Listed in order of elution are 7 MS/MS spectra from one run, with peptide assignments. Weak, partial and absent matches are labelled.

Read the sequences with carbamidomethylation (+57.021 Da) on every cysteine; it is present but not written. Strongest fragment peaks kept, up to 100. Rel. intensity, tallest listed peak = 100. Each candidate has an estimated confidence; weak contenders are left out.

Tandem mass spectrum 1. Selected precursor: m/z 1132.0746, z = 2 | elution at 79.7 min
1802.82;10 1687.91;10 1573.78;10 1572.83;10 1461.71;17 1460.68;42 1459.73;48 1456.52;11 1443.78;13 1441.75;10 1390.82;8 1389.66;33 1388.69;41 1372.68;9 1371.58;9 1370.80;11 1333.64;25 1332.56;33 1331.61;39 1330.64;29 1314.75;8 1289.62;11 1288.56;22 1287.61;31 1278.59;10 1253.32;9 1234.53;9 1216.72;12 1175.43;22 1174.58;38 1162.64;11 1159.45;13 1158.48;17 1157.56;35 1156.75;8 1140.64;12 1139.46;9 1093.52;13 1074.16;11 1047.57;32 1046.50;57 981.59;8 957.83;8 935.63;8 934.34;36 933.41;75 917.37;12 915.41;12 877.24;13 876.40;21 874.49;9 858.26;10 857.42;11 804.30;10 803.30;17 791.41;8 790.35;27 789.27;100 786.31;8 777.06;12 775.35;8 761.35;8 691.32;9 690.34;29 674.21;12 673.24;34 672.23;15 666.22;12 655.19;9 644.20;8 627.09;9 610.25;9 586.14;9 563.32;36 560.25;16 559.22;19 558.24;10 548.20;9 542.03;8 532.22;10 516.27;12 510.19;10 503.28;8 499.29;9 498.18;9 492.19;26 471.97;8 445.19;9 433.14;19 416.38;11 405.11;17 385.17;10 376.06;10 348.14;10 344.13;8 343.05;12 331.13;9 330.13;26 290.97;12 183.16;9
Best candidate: ISFIDNIATLQ[+0.9840]LGSPEASNSGK - 0.75; or ISFIDNIATLQLGSPEASNSGK at M+1 - 0.05
Deamidation and a 13C precursor both add about 1 Da.
Explained peaks, assuming the first:
* 405.11 = y4
* 492.19 = y5
* 563.32 = y6
* 789.27 = y8
* 876.40 = y9
* 933.41 = y10
* 1046.50 = y11
* 1288.56 = y13
* 1389.66 = y14
* 1460.68 = y15
* 1573.78 = y16
* 1687.91 = y17
* 1802.82 = y18
* 348.14 = b3
* 690.34 = b6
* 803.30 = b7
* 874.49 = b8
* 1330.64 = b12
* 915.41 = y10-H2O
* 1372.68 = y14-NH3
* 183.16 = b2-H2O
* 330.13 = b3-H2O
* 558.24 = b5-H2O
* 672.23 = b6-H2O
* 673.24 = b6-NH3
* 786.31 = b7-NH3
* 857.42 = b8-NH3
* 548.20 = a5
* 775.35 = a7
* 674.21 = b6-NH3 isotope
* 691.32 = b6 isotope
* 790.35 = y8 isotope
* 804.30 = b7 isotope
* 877.24 = y9 isotope
* 934.34 = y10 isotope
* 1047.57 = y11 isotope
* 1289.62 = y13 isotope
* 1390.82 = y14 isotope
* 1461.71 = y15 isotope

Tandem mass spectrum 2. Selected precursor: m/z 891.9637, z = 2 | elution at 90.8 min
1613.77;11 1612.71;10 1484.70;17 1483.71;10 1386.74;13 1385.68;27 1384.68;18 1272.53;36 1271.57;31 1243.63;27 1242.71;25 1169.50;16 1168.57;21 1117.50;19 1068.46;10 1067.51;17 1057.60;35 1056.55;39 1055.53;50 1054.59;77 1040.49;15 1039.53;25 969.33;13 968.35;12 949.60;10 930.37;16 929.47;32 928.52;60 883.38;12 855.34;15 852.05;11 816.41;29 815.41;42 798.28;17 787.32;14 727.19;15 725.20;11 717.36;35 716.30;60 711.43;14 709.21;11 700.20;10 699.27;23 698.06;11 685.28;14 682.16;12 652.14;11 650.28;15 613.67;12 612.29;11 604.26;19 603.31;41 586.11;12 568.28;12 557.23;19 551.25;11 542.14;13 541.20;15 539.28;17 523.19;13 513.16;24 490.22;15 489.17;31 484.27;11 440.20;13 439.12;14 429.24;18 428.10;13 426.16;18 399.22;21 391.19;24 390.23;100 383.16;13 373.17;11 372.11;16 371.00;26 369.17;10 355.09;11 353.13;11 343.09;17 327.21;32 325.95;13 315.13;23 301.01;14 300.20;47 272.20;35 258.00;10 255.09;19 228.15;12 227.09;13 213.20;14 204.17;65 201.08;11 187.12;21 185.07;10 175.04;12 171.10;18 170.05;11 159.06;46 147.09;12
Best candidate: GLSD[-18.0106]GEWQLVLNVWGK - 0.70; or GLSDGE[-18.0106]WQLVLNVWGK - 0.10; or GLS[-18.0106]DGEWQLVLNVWGK - 0.05
Positional isomers that this scan does not fully resolve.
Explained peaks, assuming the first:
* 147.09 = y1
* 204.17 = y2
* 390.23 = y3
* 489.17 = y4
* 603.31 = y5
* 716.30 = y6
* 815.41 = y7
* 928.52 = y8
* 1056.55 = y9
* 1242.71 = y10
* 1612.71 = y14
* 171.10 = b2
* 258.00 = b3
* 355.09 = b4
* 541.20 = b6
* 727.19 = b7
* 855.34 = b8
* 968.35 = b9
* 1067.51 = b10
* 187.12 = y2-NH3
* 523.19 = b6-H2O
* 709.21 = b7-H2O
* 513.16 = a6
* 699.27 = a7
* 1039.53 = y9-NH3 or a10
* 159.06 = imm(W)
* 391.19 = y3 isotope
* 604.26 = y5 isotope
* 717.36 = y6 isotope
* 929.47 = y8 isotope
* 1068.46 = b10 isotope
* 1613.77 = y14 isotope

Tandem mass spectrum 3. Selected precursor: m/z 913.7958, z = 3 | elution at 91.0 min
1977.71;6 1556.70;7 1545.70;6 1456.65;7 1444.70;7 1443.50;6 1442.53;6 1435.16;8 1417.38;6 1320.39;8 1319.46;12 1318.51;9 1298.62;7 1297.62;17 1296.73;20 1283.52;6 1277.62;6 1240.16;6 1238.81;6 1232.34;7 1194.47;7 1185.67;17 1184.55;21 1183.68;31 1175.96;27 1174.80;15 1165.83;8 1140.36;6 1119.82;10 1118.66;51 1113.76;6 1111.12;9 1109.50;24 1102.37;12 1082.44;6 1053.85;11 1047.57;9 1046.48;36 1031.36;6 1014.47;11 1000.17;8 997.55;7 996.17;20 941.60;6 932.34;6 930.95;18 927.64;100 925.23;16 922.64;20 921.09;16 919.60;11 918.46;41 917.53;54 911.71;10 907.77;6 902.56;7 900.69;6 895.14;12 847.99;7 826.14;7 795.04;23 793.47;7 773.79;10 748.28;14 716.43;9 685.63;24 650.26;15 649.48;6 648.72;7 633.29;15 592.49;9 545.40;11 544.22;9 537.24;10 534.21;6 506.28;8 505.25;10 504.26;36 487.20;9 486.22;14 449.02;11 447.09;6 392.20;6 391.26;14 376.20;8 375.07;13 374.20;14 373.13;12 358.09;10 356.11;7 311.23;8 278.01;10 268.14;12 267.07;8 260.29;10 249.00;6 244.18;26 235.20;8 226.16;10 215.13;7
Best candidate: unknown

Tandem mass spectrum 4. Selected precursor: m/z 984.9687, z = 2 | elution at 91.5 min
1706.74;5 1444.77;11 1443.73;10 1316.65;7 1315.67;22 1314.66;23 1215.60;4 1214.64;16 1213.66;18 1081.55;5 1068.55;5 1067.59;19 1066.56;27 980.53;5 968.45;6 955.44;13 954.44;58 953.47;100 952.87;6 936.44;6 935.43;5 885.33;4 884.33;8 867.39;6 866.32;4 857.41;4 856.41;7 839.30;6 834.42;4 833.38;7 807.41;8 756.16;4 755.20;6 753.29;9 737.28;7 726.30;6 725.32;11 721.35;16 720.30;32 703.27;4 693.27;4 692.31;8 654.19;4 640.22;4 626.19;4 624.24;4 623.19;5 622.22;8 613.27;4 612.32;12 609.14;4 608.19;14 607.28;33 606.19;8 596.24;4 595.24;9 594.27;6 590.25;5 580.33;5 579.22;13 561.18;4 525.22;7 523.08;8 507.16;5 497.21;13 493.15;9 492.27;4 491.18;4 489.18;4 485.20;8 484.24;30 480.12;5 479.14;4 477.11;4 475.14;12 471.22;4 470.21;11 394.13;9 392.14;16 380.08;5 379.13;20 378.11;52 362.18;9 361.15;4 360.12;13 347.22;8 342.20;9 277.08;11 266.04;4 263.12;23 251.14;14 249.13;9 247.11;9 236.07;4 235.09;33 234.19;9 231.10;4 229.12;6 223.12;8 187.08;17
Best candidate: MMDFETFLPMLQHISK at M+1 - 0.75; or MMDFETFLPMLQ[+0.9840]HISK - 0.05
Deamidation and a 13C precursor both add about 1 Da.
Explained peaks, assuming the first:
* 234.19 = y2
* 347.22 = y3
* 484.24 = y4
* 612.32 = y5
* 725.32 = y6
* 856.41 = y7
* 953.47 = y8
* 1066.56 = y9
* 1213.66 = y10
* 607.28 = y10++
* 1314.66 = y11
* 1443.73 = y12
* 263.12 = b2
* 378.11 = b3
* 525.22 = b4
* 654.19 = b5
* 755.20 = b6
* 594.27 = y5-H2O
* 595.24 = y5-NH3
* 839.30 = y7-NH3
* 935.43 = y8-H2O
* 936.44 = y8-NH3
* 360.12 = b3-H2O
* 507.16 = b4-H2O
* 737.28 = b6-H2O
* 884.33 = b7-H2O
* 235.09 = a2
* 497.21 = a4
* 626.19 = a5
* 1706.74 = a14
* 361.15 = b3-H2O isotope
* 485.20 = y4 isotope
* 596.24 = y5-NH3 isotope
* 613.27 = y5 isotope
* 726.30 = y6 isotope
* 857.41 = y7 isotope
* 885.33 = b7-H2O isotope
* 954.44 = y8 isotope
* 1067.59 = y9 isotope
* 1214.64 = y10 isotope
* 1315.67 = y11 isotope
* 1444.77 = y12 isotope

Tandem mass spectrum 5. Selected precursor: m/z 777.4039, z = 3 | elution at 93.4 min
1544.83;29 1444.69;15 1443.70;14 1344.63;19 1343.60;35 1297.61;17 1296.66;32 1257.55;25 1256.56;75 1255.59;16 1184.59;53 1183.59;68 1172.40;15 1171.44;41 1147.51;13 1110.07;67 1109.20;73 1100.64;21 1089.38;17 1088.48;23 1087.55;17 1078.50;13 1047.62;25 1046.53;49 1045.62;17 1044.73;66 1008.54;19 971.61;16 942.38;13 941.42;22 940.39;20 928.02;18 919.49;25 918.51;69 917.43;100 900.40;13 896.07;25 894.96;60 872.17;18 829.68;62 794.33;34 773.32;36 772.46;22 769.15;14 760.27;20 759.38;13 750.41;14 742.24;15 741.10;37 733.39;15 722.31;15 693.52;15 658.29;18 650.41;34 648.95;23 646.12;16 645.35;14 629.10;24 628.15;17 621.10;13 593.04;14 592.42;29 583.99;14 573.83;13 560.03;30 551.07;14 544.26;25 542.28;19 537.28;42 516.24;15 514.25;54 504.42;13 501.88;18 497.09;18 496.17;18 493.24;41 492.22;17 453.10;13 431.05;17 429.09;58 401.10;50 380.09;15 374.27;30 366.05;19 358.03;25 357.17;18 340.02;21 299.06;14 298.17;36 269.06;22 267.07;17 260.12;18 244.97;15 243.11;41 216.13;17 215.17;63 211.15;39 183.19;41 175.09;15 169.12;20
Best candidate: IED[-18.0106]MAMLTFLHEPAVLYNLK - 0.80
Explained peaks:
* 260.12 = y2
* 374.27 = y3
* 537.28 = y4
* 269.06 = y4++
* 650.41 = y5
* 917.43 = y8
* 1046.53 = y9
* 1183.59 = y10
* 592.42 = y10++
* 1296.66 = y11
* 648.95 = y11++
* 1443.70 = y12
* 722.31 = y12++
* 1544.83 = y13
* 773.32 = y13++
* 829.68 = y14++
* 894.96 = y15++
* 1044.73 = y18++
* 1109.20 = y19++
* 243.11 = b2
* 340.02 = b3
* 542.28 = b5
* 1147.51 = b10
* 357.17 = y3-NH3
* 453.10 = b4-H2O
* 215.17 = a2
* 918.51 = y8 isotope
* 1047.62 = y9 isotope
* 1184.59 = y10 isotope
* 1297.61 = y11 isotope
* 1444.69 = y12 isotope

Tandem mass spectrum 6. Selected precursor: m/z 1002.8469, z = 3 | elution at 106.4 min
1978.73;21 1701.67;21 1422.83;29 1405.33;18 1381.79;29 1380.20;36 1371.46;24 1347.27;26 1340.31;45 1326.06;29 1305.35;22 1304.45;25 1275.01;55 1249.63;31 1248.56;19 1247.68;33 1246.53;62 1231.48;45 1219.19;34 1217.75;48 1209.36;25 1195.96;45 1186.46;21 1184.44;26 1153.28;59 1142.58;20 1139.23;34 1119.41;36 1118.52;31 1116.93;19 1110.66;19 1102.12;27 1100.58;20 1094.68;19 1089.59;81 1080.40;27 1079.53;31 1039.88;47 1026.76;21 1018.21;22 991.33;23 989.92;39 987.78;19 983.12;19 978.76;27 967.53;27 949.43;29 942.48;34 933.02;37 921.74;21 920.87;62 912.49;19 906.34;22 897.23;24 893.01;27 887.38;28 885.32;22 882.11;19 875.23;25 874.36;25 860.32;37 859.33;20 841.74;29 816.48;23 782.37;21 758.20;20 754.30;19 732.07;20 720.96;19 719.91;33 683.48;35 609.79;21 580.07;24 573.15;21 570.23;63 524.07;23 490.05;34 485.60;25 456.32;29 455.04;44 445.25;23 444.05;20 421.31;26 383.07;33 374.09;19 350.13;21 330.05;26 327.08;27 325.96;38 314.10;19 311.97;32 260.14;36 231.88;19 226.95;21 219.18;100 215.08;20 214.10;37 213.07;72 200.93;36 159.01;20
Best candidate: FVPDLEDIVNFEELVKEEGLAEETLK at M+1 - 0.85
Explained peaks:
* 260.14 = y2
* 490.05 = y4
* 860.32 = y8
* 1118.52 = y10
* 1246.53 = y11
* 859.33 = y15++
* 573.15 = y15+++
* 989.92 = y17++
* 1153.28 = y20++
* 1217.75 = y21++
* 1380.20 = y24++
* 816.48 = b7
* 1142.58 = b10
* 1102.12 = b19++
* 1249.63 = b22-H2O++
* 219.18 = a2
* 1247.68 = y11 isotope

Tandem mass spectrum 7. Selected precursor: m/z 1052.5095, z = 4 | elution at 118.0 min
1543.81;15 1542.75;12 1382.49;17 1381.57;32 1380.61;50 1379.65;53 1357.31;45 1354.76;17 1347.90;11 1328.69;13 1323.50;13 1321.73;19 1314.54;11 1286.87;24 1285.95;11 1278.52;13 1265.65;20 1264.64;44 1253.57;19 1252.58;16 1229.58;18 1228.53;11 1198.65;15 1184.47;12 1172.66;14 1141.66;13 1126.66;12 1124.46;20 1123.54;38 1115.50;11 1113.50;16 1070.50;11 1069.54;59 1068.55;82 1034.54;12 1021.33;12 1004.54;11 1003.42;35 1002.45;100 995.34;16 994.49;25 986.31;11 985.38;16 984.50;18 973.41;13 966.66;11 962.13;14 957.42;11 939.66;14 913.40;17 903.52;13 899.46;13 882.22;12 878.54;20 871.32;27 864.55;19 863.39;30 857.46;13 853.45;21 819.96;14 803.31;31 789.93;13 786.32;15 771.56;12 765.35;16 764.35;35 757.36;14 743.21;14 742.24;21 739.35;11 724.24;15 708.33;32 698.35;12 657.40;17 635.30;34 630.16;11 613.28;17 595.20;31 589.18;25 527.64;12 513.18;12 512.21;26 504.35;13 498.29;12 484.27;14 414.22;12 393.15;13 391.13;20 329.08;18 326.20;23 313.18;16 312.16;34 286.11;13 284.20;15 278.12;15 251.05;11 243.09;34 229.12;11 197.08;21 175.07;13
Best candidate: ERLQEELSQAESTIDELKEQVDAALGAEEMVEMLTDR at M+1 - 0.85
Explained peaks:
* 175.07 = y1
* 391.13 = y3
* 504.35 = y4
* 635.30 = y5
* 764.35 = y6
* 863.39 = y7
* 994.49 = y8
* 1123.54 = y9
* 1252.58 = y10
* 1323.50 = y11
* 1380.61 = y12
* 286.11 = b2
* 393.15 = b6++
* 1113.50 = b9
* 657.40 = b11++
* 1228.53 = b21++
* 1321.73 = b23++
* 1357.31 = b24++
* 1542.75 = b28++
* 757.36 = a6
* 1115.50 = b19++ or b30+++
* 1184.47 = b10 or y32+++
* 765.35 = y6 isotope
* 864.55 = y7 isotope
* 995.34 = y8 isotope
* 1124.46 = y9 isotope
* 1381.57 = y12 isotope

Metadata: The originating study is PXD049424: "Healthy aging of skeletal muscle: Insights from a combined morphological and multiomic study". Taxonomy: Homo sapiens. Experimental condition: material: skeletal muscle biopsy; clinical group: healthy (no neuromuscular disorder); extract: whole tissue protein lysate, tryptic digest. Proteins were subjected to digestion with trypsin. Acquisition details: instrument Orbitrap Fusion Lumos, fragmentation HCD. Fragment masses are of low resolution, good to about 0.5 m/z.